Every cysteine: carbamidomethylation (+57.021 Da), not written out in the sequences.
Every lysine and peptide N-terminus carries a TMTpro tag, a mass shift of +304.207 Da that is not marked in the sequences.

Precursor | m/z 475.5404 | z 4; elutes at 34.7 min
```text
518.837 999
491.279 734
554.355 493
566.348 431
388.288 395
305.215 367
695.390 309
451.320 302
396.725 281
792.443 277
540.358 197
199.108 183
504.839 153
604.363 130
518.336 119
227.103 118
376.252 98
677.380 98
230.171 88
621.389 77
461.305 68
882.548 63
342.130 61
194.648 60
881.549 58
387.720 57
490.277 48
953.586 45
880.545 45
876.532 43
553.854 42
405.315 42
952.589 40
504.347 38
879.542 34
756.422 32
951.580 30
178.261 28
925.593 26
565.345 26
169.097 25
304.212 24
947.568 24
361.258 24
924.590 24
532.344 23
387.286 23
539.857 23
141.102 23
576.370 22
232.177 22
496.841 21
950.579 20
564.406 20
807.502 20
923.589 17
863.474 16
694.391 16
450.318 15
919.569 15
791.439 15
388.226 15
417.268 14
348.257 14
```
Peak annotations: 141.102 int(AP-CO); 169.097 int(AP); 199.108 int(PE-CO); 227.103 int(PE); 305.215 whole tag; 342.130 int(PED); 348.257 a1+; 376.252 b1+; 387.720 y4-H2O++; 396.725 y4++; 451.320 y1+; 491.279 b2+; 504.347 int(KA); 518.837 b4++; 554.355 b5++; 566.348 y2+; 576.370 a3+; 604.363 b3+; 677.380 y3-H2O+; 695.390 y3+; 792.443 y4+; 863.474 y5+
Candidates, best first: {"ADIKAPEDK": "99%"}
Precursor error: +1.6 ppm
Explained intensity: 70%
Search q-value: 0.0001
Precursor neutral mass: 1898.132 Da
Residues the ladder does not order: none

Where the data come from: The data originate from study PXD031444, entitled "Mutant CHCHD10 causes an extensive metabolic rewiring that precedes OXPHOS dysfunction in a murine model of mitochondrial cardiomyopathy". The sample material stems from Mus musculus. Experimental condition: material: heart. Digestion of the proteins employed trypsin. These are HCD spectra acquired on Orbitrap Fusion Lumos.